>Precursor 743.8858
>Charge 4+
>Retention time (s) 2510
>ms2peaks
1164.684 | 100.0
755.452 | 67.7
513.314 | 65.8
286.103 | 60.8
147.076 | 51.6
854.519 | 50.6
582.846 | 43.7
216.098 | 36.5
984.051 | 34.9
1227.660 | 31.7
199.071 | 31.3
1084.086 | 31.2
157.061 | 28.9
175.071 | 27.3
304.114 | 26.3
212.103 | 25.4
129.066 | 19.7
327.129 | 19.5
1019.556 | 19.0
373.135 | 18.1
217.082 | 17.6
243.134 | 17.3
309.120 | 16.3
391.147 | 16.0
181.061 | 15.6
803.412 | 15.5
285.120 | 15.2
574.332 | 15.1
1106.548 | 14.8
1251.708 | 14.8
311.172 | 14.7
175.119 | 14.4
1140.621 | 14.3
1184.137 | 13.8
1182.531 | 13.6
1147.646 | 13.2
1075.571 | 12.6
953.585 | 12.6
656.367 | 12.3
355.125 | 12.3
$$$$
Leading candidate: SSESQSSLEAPRPGPNPSPNVVNKPLQR
Posterior probability: 99%
Formula: C125H206N40O44; Calculated mass: 2971.5112 Da; Error: +1.0 ppm; Matched intensity: 87%; Backbone bonds with an ion: 16 of 27; Organism: Homo sapiens; Order not fixed by the main ion series: P11-P17, P19-N20, N23-K24, P25-Q27
Fragment annotation:
y1+ +R	175.119
y4+ +PLQ	513.314
y6+ +NK	755.452
y7+ +V	854.519
y8+ +V	953.585
y10+ +PN	1164.684
y10++	582.846
y11+ +S	1251.708
y18++	984.051
y18+++	656.367
y19++ +A	1019.556
y20++ +E	1084.086
y21++ +L	1140.621
y22++ +S	1184.137
y23++ +S	1227.660
b2+ +SS	175.071
b3+ +E	304.114
b4+ +S	391.147
y10-NH3+	1147.646
y10-NH3++	574.332
y20-NH3++	1075.571
b2-H2O+	157.061
b3-H2O+	286.103
b4-H2O+	373.135
a2+	147.076
internal SE-H2O	199.071
internal PN	212.103
internal SQ	216.098
internal SE	217.082
internal LE	243.134
internal PNV	311.172

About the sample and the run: Sample organism: Homo sapiens. Conditions of this sample: clinical group: histologically normal; time: adult; material: testis; extract: basic reversed-phase peptide fractionation; method: basic reversed-phase fractionation, LTQ Orbitrap Elite; fraction: 03. The protease here was trypsin. The fragmentation method was HCD.